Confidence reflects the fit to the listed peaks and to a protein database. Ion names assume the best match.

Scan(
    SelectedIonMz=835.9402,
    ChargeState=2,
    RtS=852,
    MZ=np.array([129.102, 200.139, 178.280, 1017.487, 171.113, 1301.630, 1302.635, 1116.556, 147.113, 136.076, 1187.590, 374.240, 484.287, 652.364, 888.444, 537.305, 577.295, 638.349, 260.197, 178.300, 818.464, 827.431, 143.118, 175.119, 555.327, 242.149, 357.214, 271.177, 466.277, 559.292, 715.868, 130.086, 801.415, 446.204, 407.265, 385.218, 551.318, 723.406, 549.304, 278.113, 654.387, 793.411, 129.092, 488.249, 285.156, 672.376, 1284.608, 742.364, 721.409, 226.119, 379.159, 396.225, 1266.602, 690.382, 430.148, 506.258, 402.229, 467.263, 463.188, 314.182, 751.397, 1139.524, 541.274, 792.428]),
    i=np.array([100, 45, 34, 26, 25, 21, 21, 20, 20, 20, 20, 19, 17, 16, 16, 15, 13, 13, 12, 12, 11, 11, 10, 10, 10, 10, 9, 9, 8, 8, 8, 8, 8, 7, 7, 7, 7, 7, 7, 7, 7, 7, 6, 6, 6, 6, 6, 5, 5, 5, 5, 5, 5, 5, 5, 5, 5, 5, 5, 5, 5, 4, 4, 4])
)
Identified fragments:
147.11: y1 +K
260.20: y2 +I
374.24: y3 +N
537.31: y4 +Y
638.35: y5 +T
801.42: y6 +Y
888.44: y7 +S
1017.49: y8 +E
1116.56: y9 +V
1187.59: y10 +A
1301.63: y11 +N
171.11: b2 +VA
242.15: b3 +A
484.29: b5 +KN
555.33: b6 +A
654.39: b7 +V
129.10: y1-18
130.09: y1-17
357.21: y3-17
1284.61: y11-17
742.36: y13-17^2
466.28: b5-18
467.26: b5-17
143.12: a2
827.43: prec-17^2
200.14: internal-AK
271.18: internal-AAK
278.11: internal-YN
285.16: internal-NAV
314.18: internal-AKN
379.16: internal-TYN
385.22: internal-AAKN
136.08: imm. Y
1302.64: y11 13C
Top candidate: VAAKNAVESYTYNIK
Est. probability: 99%
Modified residues: none; Theoretical neutral mass: 1669.8675 Da; Precursor error: -1.0 ppm; Cleavages seen: 13 of 14; Measured neutral mass: 1669.866 Da

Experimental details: Organism(s): Mus musculus. Recorded for this sample: material: chromatoid body from testis; genotype: control (Smg6 floxed, Ngn3-Cre negative); extract: DDX4 immunoprecipitation (chromatoid body isolation). Proteins were proteolysed with trypsin. MS2 spectra: HCD, acquired on LTQ Orbitrap Elite.